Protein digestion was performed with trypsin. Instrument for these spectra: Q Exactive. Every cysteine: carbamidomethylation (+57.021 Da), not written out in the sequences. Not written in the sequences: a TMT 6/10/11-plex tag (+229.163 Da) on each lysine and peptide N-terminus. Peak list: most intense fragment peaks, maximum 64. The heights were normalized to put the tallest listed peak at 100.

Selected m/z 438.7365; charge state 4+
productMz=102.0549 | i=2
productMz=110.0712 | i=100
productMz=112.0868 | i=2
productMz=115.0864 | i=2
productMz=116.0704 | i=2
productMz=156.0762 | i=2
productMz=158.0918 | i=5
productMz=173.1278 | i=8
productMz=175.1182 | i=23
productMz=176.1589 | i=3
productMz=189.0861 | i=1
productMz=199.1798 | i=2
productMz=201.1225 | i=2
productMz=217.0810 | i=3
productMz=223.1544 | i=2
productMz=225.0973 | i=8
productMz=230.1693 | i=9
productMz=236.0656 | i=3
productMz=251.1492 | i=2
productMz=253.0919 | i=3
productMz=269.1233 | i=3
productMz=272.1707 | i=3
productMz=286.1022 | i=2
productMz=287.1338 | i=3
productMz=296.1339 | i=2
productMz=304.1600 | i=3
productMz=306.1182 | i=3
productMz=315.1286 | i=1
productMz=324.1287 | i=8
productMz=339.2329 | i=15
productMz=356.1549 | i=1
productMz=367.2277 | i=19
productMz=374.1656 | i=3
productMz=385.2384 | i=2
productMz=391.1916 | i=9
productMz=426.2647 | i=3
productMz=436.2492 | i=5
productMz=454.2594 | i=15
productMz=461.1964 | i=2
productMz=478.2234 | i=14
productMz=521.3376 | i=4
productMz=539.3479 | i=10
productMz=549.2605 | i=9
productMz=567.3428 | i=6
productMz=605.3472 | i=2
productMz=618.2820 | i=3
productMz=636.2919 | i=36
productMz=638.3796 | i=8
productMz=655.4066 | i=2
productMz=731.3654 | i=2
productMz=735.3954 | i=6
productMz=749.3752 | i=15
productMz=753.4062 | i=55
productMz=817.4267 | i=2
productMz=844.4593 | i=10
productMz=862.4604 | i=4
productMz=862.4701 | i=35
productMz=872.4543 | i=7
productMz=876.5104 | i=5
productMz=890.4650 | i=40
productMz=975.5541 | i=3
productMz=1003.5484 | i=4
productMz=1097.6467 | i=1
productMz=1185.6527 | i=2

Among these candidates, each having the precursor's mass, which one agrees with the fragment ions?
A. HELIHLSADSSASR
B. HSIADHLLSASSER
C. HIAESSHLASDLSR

Answer: B

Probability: 99%
What each peak is: 102.0549 = immonium E, 110.0712 = immonium H, 112.0868 = immonium R-NH3, 158.0918 = y1-NH3+, 173.1278 = internal-SI-CO, 175.1182 = y1+, 189.0861 = internal-SE-CO, 201.1225 = internal-SI, 217.0810 = internal-SE, 223.1544 = internal-HL-CO, 225.0973 = internal-DH-CO, 230.1693 = intact tag, 251.1492 = internal-HL, 253.0919 = internal-DH, 287.1338 = y2-NH3+, 304.1600 = y2+, 324.1287 = internal-ADH, 339.2329 = a1+, 367.2277 = b1+, 374.1656 = y3-NH3+, 391.1916 = y3+, 426.2647 = a2+, 436.2492 = b2-H2O+, 454.2594 = b2+, 461.1964 = y4-NH3+, 478.2234 = y4+, 539.3479 = a3+, 549.2605 = y5+, 567.3428 = b3+, 618.2820 = y6-H2O+, 636.2919 = y6+, 638.3796 = b4+, 731.3654 = y7-H2O+, 735.3954 = b5-H2O+, 749.3752 = y7+, 753.4062 = b5+, 862.4604 = y8+, 862.4701 = a6+, 872.4543 = b6-H2O+, 890.4650 = b6+, 975.5541 = a7+, 1003.5484 = b7+, 1185.6527 = b9-H2O+